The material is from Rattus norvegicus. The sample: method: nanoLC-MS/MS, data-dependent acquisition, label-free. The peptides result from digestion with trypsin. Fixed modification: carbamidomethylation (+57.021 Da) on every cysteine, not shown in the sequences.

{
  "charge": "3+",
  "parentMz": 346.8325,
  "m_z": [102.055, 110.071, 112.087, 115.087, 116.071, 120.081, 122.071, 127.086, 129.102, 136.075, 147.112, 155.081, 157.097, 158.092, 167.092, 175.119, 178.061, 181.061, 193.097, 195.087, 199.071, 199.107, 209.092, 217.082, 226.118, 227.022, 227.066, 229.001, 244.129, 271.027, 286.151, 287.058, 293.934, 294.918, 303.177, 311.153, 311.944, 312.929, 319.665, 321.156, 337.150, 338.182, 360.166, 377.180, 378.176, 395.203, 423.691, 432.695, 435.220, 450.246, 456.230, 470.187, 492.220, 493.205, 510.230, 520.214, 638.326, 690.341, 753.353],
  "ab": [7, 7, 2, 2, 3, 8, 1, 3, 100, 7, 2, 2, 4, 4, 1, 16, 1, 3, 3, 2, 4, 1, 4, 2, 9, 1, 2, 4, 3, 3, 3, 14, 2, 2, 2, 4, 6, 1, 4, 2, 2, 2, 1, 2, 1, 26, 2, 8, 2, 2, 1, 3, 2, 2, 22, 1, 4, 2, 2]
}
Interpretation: GVEDKDGYR
Chance of being right: 0.99
Other possibilities: none
Mods: none | Elemental formula: C43H67N13O17 | Mass error: -2.0 ppm | Matched intensity: 64% | Bonds covered: 7 of 8 | Neutral mass: 1037.476 Da
Assigned peaks: imm. E = 102.06; imm. R-NH3 = 112.09; a2 = 129.10; imm. Y = 136.08; b2 = 157.10; y1-NH3 = 158.09; y1 = 175.12; internal-DK = 244.13; y5-NH3++ = 311.15; y5++ = 319.67; y2-NH3 = 321.16; y2 = 338.18; y6++ = 377.18; y3-NH3 = 378.18; y3 = 395.20; y4-H2O = 492.22; y4-NH3 = 493.21; y4 = 510.23; y5 = 638.33; y6 = 753.35